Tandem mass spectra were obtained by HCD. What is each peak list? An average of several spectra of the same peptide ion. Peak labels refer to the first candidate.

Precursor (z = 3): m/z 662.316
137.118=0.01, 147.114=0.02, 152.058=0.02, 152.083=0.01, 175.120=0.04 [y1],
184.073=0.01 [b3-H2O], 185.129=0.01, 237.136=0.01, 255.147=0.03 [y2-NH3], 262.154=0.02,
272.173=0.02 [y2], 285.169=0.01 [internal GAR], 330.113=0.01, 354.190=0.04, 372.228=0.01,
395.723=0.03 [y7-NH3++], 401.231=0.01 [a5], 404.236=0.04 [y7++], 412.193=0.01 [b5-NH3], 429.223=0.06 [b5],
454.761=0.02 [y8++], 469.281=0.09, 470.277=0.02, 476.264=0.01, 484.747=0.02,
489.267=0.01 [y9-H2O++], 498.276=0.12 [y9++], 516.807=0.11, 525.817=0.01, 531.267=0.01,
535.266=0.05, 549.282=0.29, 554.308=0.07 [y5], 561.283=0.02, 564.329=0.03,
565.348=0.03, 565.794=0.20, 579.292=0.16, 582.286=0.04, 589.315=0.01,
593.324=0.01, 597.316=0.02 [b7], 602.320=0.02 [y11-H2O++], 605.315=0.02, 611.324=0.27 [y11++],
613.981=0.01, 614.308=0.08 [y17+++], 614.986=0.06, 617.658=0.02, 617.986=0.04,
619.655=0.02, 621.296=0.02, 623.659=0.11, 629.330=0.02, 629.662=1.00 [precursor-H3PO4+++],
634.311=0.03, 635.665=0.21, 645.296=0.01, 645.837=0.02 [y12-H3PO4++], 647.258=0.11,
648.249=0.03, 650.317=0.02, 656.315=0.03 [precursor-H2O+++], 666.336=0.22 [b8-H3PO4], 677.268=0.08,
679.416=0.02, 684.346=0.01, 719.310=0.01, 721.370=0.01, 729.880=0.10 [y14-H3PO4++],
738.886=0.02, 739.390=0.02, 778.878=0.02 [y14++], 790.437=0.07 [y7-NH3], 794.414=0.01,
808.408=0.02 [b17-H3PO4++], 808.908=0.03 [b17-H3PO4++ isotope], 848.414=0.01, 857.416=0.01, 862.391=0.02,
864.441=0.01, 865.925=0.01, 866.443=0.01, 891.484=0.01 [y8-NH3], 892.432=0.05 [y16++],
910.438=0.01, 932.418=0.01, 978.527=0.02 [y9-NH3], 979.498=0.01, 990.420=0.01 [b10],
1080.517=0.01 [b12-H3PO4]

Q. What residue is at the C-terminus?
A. R (arginine).

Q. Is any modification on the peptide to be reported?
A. Yes, this peptide has phosphorylation on S8.

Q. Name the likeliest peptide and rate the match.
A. GSGARPAS(+79.97)PESTPRPGQPR, 95%